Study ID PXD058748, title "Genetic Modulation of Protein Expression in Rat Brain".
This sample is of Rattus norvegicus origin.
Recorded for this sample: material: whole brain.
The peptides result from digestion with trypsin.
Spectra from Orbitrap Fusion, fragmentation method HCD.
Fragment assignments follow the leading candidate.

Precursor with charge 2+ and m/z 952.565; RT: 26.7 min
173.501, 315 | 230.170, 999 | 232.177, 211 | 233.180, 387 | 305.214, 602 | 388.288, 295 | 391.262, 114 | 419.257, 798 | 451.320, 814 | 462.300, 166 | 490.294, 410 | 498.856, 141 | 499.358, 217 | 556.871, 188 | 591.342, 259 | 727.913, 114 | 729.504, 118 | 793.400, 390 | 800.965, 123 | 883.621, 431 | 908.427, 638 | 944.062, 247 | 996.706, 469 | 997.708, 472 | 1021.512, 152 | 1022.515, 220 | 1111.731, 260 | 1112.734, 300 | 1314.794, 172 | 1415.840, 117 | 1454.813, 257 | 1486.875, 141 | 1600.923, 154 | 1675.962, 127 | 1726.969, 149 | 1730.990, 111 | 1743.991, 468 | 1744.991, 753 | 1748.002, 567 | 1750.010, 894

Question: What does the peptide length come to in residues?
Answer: 9 residues long.

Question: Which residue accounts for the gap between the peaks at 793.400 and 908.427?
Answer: The residue matching the gap of 115.027 is aspartate (D), residue mass 115.027.

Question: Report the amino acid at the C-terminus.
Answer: Lysine, written K.

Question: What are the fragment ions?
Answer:
y1	451.320
y2	883.621
y3	996.706
y4	1111.731
b1	419.257
b2	490.294
b3	591.342
b5	793.400
b6	908.427
b7	1021.512
a1	391.262
a2	462.300
parent-NH3++	944.062
tag ion	305.214
y3 M+1	997.708
y4 M+1	1112.734

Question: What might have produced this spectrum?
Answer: [TMTpro]-NATSDDIK[TMTpro]K[TMTpro]
Match confidence: near certain

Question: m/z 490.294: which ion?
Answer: m/z 490.294 = b2; the first 2 residues (NA), charge 1+.

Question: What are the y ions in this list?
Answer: y1, y2, y3 and y4.